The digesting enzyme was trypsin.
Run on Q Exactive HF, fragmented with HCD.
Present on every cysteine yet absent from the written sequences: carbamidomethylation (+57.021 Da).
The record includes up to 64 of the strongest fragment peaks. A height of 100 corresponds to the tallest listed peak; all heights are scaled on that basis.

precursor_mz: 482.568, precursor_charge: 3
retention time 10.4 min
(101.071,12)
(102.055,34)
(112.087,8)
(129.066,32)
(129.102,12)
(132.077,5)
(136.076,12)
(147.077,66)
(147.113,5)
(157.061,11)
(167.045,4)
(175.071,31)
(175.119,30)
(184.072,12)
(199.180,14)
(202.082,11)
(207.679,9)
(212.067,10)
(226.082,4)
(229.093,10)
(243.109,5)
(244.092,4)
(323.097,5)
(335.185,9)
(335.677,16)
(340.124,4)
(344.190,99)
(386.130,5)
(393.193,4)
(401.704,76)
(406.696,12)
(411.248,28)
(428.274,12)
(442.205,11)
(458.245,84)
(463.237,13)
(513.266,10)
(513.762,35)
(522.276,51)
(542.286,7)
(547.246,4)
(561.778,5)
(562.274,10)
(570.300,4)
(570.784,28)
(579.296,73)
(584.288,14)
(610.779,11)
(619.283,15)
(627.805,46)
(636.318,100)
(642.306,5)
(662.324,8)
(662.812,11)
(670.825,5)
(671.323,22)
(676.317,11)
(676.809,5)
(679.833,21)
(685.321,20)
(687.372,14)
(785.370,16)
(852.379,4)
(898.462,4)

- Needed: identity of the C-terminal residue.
  That is arginine (R).

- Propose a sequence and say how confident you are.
  SSNNQLDQMPRR, probability 99%

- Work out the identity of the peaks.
  101.071 Imm-Q, 112.087 Imm-R-NH3, 147.077 a2, 157.061 b2-H2O, 175.071 b2, 175.119 y1, 184.072 int(SN-H2O), 202.082 int(SN), 229.093 int(NN), 243.109 int(NQ), 244.092 int(DQ), 335.677 y5-NH3 2+, 344.190 y5 2+, 386.130 b4-NH3, 393.193 y6-NH3 2+, 401.704 y6 2+, 411.248 y3-NH3, 428.274 y3, 458.245 y7 2+, 513.266 y8-H2O 2+, 513.762 y8-NH3 2+, 522.276 y8 2+, 542.286 y4-NH3, 570.784 y9-NH3 2+, 579.296 y9 2+, 627.805 y10-NH3 2+, 636.318 y10 2+, 670.825 y11-H2O 2+, 671.323 y11-NH3 2+, 679.833 y11 2+, 687.372 y5, 785.370 y6-NH3, 898.462 y7-NH3